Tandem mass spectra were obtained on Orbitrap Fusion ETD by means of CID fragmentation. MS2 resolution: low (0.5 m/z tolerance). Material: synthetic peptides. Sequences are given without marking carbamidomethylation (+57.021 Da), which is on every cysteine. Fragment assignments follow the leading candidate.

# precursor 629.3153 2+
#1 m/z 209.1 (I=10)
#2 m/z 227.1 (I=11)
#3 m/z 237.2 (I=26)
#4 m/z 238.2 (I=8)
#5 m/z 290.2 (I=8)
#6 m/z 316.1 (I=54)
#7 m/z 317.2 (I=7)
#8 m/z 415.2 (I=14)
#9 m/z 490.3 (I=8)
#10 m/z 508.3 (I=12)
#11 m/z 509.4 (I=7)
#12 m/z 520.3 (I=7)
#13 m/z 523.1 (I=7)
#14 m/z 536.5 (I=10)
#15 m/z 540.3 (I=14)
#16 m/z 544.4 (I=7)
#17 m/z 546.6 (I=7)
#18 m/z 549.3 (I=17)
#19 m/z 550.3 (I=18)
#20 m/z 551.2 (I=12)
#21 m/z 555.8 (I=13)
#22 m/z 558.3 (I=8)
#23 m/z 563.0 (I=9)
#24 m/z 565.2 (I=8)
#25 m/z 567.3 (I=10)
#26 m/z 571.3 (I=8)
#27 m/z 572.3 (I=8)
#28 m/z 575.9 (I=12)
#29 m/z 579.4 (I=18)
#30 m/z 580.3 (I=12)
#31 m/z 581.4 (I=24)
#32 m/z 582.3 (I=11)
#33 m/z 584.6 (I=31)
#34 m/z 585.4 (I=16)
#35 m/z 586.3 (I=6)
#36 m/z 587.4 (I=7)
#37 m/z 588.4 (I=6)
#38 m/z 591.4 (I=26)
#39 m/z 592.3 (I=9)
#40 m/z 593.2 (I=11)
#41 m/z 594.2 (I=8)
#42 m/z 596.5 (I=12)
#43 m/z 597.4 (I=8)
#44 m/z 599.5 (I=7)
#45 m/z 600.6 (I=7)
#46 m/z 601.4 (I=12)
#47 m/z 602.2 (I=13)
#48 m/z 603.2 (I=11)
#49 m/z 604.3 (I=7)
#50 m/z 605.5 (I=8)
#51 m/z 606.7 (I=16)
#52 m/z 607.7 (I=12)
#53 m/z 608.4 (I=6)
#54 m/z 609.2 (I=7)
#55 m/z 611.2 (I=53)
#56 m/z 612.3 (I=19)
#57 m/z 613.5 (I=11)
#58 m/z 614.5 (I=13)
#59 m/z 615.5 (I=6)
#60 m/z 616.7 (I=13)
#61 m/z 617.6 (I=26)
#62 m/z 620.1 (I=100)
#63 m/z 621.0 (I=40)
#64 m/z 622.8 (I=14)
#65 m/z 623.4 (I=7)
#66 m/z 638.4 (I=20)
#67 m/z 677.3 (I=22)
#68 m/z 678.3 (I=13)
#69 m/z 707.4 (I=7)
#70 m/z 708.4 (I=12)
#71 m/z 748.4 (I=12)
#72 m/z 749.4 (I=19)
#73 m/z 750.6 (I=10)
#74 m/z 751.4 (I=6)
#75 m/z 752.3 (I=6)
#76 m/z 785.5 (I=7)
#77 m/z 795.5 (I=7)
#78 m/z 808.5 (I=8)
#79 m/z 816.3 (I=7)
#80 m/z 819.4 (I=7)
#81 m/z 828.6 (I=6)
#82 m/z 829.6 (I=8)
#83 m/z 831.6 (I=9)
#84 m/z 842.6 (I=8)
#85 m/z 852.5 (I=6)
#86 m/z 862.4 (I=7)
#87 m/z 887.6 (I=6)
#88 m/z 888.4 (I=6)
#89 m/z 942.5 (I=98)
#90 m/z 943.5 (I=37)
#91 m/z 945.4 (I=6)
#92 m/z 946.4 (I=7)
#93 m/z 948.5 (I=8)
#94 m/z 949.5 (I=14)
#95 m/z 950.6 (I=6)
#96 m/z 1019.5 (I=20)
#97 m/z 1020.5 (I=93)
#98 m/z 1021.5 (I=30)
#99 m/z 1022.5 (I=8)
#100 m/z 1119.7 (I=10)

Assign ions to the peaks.
y3+ = 316.1, y6+ = 581.4, y7+ = 638.4, y9+ = 808.5, b7+ = 677.3, b10+ = 942.5, b6-H2O+ = 602.2, precursor-H2O++ = 620.1, y6+ 13C = 582.3, b10+ 13C = 943.5

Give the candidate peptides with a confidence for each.
SHPQGLGPPAPEA [0.99]

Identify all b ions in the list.
b7 and b10.

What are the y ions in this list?
y3, y6, y7 and y9.

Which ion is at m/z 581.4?
m/z 581.4 = y6+; the last 6 residues (PPAPEA), charge 1+.